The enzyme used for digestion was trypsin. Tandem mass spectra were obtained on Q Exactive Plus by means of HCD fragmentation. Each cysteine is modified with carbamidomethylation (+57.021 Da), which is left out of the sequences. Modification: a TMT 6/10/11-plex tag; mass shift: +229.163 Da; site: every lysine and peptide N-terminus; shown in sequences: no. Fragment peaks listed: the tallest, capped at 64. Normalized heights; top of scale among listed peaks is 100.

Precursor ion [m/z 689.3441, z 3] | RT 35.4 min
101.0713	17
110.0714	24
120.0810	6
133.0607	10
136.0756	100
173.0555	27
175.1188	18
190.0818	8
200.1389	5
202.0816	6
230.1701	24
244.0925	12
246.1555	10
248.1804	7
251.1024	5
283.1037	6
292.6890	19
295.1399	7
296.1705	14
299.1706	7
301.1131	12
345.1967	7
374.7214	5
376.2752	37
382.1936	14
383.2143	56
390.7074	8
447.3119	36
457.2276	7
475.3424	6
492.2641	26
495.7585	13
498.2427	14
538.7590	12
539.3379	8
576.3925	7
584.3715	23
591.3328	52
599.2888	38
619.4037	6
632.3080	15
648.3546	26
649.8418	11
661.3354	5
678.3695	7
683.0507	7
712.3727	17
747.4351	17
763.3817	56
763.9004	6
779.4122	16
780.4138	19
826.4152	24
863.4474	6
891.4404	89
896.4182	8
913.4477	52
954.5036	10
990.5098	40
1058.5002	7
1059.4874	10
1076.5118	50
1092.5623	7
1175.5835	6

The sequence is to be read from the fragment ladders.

Converting the precursor at m/z 689.3441 (3+) to neutral mass gives 2065.010 Da.

y series, read from the C-terminus, beginning at water plus a proton (19.018):
y1 175.1188: +156.1010 = R
y2 246.1555: +71.0367 = A
y3 383.2143: +137.0588 = H
y4 498.2427: +115.0284 = D
y5 599.2888: +101.0461 = T
y6 712.3727: +113.0839 = L/I
y7 826.4152: +114.0425 = N
y8 913.4477: +87.0325 = S
y9 1076.5118: +163.0641 = Y
y10 1175.5835: +99.0717 = V
MH+ exceeds the last y ion by 890.43, corresponding to a gap, left open

Start at 1.007 (a proton) and follow the b series from the N-terminus:
b1 345.1967: +344.1894 = D with the terminal +229.16
b2 492.2641: +147.0674 = F
b3 591.3328: +99.0687 = V
b4 648.3546: +57.0218 = G
b5 763.3817: +115.0271 = D
b6 891.4404: +128.0587 = Q
b7 990.5098: +99.0694 = V

DFVGDQVYSNLTDHAR is the matched peptide, and its calculated mass is 2065.007 Da. These steps cannot tell L from I.

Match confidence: confident, 99%
Peak assignments: y(1) = 175.1188 | y(2) = 246.1555 | y(3) = 383.2143 | y(4) = 498.2427 | y(5) = 599.2888 | y(6) = 712.3727 | y(7) = 826.4152 | y(8) = 913.4477 | y(8)^2 = 457.2276 | y(9) = 1076.5118 | y(9)^2 = 538.7590 | y(10) = 1175.5835 | b(1) = 345.1967 | b(2) = 492.2641 | b(3) = 591.3328 | b(4) = 648.3546 | b(5) = 763.3817 | b(6) = 891.4404 | b(7) = 990.5098 | y(8)-NH3 = 896.4182 | y(9)-H2O = 1058.5002 | y(9)-NH3 = 1059.4874 | a(6) = 863.4474 | int. GD = 173.0555 | int. SN = 202.0816 | int. DQ = 244.0925 | int. YS = 251.1024 | int. GDQ = 301.1131 | imm Q = 101.0713 | imm H = 110.0714 | imm F = 120.0810 | imm Y = 136.0756 | whole tag = 230.1701
Probable second peptide in the scan: GVYETPGGTLLYHAK/3 at m/z 688.72, with y(1) = 376.2752 | y(2) = 447.3119 | y(3) = 584.3715 | b(4) = 678.3695 | y(4) = 747.4351 | b(5) = 779.4122